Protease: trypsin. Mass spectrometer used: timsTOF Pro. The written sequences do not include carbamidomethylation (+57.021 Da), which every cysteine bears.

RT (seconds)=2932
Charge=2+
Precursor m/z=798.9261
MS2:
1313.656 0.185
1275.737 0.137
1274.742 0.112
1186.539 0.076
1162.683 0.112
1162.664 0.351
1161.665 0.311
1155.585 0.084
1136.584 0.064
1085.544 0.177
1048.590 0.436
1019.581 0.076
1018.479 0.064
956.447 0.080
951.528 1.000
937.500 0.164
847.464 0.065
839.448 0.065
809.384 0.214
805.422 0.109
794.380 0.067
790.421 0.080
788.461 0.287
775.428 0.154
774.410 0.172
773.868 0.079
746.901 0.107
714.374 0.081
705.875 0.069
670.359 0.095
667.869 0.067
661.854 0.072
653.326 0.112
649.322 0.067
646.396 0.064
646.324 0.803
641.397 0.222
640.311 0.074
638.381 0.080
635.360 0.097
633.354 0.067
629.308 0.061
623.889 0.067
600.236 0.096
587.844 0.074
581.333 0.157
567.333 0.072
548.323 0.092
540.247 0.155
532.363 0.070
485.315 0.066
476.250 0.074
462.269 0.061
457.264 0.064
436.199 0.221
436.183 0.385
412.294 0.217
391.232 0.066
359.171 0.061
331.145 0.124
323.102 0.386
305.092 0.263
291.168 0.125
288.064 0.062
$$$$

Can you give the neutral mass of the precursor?
The neutral mass is 1595.838 Da, from (m/z − 1.00728) × 2.

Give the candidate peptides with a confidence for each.
KAVLTGAFYPILCGS
P(correct): 99%

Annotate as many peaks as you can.
951.528 = b9; 646.324 = y6; 1048.590 = b10; 323.102 = y3; 436.183 = y4; 1162.664 = b11 isotope; 1161.665 = b11; 788.461 = b8; 305.092 = y3-H2O; 641.397 = b7; 412.294 = b4; 809.384 = y7; 581.333 = b11++; 1275.737 = b12 isotope; 331.145 = int. LCG; 1274.742 = b12; 790.421 = p-NH3++; 956.447 = y8

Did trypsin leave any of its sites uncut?
n = 1; after K1.

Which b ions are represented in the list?
b4, b7, b8, b9, b10, b11 and b12.

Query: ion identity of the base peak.
Peak at m/z 951.528, assigned b9: the first 9 residues (KAVLTGAFY), charge 1+.

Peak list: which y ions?
y3, y4, y6, y7 and y8.